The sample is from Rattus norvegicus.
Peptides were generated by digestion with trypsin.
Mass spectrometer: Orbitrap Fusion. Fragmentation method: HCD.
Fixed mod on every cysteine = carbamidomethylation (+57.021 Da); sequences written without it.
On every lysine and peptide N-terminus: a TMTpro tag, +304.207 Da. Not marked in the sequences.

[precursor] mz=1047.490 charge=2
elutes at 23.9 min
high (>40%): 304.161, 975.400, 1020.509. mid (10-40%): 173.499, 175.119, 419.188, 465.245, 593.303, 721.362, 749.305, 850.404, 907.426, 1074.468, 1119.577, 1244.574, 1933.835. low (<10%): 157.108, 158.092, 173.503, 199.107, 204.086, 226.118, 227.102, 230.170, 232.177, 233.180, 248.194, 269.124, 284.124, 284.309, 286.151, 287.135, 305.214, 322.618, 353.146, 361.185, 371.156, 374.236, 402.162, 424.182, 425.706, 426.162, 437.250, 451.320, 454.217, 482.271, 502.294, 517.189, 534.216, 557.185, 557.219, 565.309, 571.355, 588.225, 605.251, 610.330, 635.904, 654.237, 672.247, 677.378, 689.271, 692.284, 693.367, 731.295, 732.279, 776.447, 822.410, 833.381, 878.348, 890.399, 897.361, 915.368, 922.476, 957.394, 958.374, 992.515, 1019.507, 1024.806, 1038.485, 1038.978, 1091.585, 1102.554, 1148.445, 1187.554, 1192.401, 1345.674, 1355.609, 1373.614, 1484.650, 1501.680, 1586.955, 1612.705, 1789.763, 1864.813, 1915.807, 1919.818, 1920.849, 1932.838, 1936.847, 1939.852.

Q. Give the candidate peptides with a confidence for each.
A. CQQEGLVPEGSADDER, 99%

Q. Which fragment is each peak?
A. y2 304.161 | y9 975.400 | b6 1020.509 | b7 1119.577 | y3 419.188 | y7 749.305 | y1 175.119 | b5 907.426 | b1 465.245 | y12 1244.574 | b4 850.404 | b2 593.303 | b3 721.362 | y10 1074.468 | a6 992.515 | whole tag 305.214 | p-NH3++ 1038.978 | y9-NH3 958.374 | a1 437.250 | a3 693.367 | y13 1373.614 | a7 1091.585 | y11 1187.554 | a4 822.410 | y2-NH3 287.135 | int. PEGSAD 557.219 | y6 692.284 | a2 565.309 | y2-H2O 286.151 | y1-NH3 158.092 | y5 605.251 | y4 534.216 | y15-NH3 1612.705 | int. PEG 284.124 | y13-H2O 1355.609 | y8 878.348 | y7-NH3 732.279 | p-H2O++ 1038.485 | y14-NH3 1484.650 | b9 1345.674 | int. PE 227.102 | b7-NH3 1102.554 | y7-H2O 731.295 | b4-NH3 833.381 | y4-NH3 517.189 | y14 1501.680 | b5-NH3 890.399 | y9-H2O 957.394 | y5-NH3 588.225 | int. PEGS 371.156 | y1-H2O 157.108 | y3-NH3 402.162 | int. PE-CO 199.107

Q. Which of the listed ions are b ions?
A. b1, b2, b3, b4, b5, b6, b7 and b9.

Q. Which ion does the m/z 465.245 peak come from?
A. m/z 465.245 is b1: the first residue (C), charge 1+.

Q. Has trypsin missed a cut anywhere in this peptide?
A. No missed cleavages.

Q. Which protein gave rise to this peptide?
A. F-box protein 2 (Fbxo2, A0A8I6A9Y7), residues 192 to 207.